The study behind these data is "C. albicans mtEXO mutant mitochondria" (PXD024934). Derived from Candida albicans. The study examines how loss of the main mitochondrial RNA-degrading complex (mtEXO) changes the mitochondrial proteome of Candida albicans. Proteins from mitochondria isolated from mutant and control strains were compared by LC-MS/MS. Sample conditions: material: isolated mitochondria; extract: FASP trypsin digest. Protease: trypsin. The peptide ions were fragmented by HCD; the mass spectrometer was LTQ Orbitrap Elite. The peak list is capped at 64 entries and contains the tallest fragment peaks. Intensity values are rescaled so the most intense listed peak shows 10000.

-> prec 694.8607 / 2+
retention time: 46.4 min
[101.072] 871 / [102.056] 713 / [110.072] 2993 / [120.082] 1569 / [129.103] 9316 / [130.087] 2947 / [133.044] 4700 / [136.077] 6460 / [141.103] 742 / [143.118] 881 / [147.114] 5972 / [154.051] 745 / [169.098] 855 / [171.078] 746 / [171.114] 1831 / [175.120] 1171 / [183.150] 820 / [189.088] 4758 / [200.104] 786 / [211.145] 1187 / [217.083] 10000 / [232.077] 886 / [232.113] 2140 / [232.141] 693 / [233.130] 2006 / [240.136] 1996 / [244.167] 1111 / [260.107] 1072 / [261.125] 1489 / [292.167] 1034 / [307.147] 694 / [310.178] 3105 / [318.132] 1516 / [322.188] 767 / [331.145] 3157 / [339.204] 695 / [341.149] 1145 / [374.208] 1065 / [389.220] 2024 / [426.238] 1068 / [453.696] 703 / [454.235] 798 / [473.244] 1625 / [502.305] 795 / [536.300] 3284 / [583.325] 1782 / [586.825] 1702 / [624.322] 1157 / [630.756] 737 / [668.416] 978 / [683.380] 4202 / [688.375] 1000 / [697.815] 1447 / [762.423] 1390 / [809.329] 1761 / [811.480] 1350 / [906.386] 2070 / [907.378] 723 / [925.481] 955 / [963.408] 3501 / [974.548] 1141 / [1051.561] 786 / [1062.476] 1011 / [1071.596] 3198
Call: SETPYKPIYYK
Confidence: confident
Other possibilities: nothing close
Mods: none
Molecular formula: C67H97N13O19
Calculated mass: 1387.7024 Da
Precursor error: +3.2 ppm
Observed mass: 1387.707 Da
Assigned peaks: 102.056 imm. E, 129.103 y1-H2O, 130.087 y1-NH3, 136.077 imm. Y, 147.114 y1, 183.150 internal PI-CO, 189.088 a2, 211.145 internal PI, 217.083 b2, 233.130 internal PY-CO, 261.125 internal PY, 292.167 y2-H2O, 310.178 y2, 318.132 b3, 374.208 internal PIY, 389.220 internal PYK, 473.244 y3, 502.305 internal YKPI, 536.300 y8++, 586.825 y9++, 683.380 y5, 762.423 internal PYKPIY, 811.480 y6, 974.548 y7, 1071.596 y8